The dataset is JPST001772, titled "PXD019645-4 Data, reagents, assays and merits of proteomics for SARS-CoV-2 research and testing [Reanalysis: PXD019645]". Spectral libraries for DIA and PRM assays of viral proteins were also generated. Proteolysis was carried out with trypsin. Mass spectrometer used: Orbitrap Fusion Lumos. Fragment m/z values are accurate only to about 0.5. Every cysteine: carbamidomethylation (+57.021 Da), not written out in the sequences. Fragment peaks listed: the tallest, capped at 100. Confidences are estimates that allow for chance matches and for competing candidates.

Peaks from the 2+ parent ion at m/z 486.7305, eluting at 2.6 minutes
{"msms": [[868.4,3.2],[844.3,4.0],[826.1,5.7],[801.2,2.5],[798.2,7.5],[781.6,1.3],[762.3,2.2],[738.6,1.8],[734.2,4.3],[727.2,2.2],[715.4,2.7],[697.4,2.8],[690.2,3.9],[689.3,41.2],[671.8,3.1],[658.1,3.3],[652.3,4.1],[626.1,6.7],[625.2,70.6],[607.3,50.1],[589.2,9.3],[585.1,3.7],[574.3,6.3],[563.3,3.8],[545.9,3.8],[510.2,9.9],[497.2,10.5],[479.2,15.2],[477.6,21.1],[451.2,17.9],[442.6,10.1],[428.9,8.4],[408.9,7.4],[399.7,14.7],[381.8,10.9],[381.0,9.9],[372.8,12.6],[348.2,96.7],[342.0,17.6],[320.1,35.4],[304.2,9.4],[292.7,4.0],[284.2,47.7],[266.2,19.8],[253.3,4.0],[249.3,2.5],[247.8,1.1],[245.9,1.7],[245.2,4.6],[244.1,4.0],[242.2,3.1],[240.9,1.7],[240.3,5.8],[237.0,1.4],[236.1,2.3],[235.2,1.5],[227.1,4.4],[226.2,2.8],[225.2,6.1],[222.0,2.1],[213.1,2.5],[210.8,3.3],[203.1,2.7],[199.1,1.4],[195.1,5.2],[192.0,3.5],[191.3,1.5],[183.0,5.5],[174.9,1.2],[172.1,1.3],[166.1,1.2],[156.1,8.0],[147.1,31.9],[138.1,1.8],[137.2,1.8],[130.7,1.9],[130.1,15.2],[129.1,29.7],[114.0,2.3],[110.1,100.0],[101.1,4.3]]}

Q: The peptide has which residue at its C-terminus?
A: Lysine, i.e. K.

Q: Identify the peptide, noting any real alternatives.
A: [Gln->pyro-Glu]-QVHPEDHK, good

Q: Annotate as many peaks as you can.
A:
110.1 → Imm-H
129.1 → y1-H2O
147.1 → y1
183.0 → a2
266.2 → y2-H2O
284.2 → y2
304.2 → y5-H2O++
320.1 → a3
348.2 → b3
372.8 → y6-H2O++
381.8 → y6++
477.6 → precursor-H2O++
510.2 → y4-H2O
574.3 → b5
625.2 → y5
626.1 → y5 13C
689.3 → b6
690.2 → b6 13C
762.3 → y6
844.3 → y7-NH3

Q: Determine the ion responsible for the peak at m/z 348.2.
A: The annotation at m/z 348.2 is b3, which stands for the first 3 residues (QVH), charge 1+.

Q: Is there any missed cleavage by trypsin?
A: The peptide contains none.

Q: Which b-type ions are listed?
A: b3, b5 and b6.

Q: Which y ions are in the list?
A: y1, y2, y5 and y6.